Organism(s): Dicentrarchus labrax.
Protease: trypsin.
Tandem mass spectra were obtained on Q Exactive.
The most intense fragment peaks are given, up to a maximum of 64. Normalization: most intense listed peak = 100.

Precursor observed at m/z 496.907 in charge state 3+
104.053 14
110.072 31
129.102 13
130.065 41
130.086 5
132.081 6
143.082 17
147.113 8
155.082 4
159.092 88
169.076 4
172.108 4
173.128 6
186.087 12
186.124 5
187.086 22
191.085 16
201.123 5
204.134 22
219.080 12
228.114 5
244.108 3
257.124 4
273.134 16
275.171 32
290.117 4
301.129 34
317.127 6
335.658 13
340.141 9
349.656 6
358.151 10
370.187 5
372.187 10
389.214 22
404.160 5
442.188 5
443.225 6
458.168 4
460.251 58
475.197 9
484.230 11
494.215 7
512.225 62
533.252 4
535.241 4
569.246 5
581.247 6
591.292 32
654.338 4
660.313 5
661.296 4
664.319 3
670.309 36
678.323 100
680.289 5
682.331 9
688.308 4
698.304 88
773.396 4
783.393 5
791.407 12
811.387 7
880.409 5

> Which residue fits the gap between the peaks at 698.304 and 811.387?
For a gap of 113.083, the match is leucine or isoleucine (L/I), with residue mass 113.084.

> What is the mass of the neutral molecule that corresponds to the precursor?
It comes to 1487.699 Da, via (m/z − 1.00728) × 3.

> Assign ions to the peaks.
imm M	104.053
imm H	110.072
y1-H2O	129.102
y1-NH3	130.086
y1	147.113
int(GP)	155.082
imm W	159.092
int(LS-CO)	173.128
int(AN)	186.087
y2-H2O	186.124
int(SM-CO)	191.085
int(LS)	201.123
y2	204.134
int(SM)	219.080
int(GW)	244.108
int(ANA)	257.124
a2	273.134
y3	275.171
int(SMA)	290.117
b2	301.129
int(MAN)	317.127
b3-H2O	340.141
b6²⁺	349.656
b3	358.151
y4-NH3	372.187
y4	389.214
int(SMAN)	404.160
y5-NH3	443.225
y5	460.251
a5	484.230
b5-H2O	494.215
b5	512.225
y6	591.292
y7-H2O	660.313
y7-NH3	661.296
a6	670.309
y7	678.323
b6-H2O	680.289
b6	698.304
y8-H2O	773.396
a7	783.393
y8	791.407
b7	811.387
b8-H2O	880.409

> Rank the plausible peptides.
{"HYGPGWLSMANAGK": 0.99}

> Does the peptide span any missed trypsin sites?
It has none.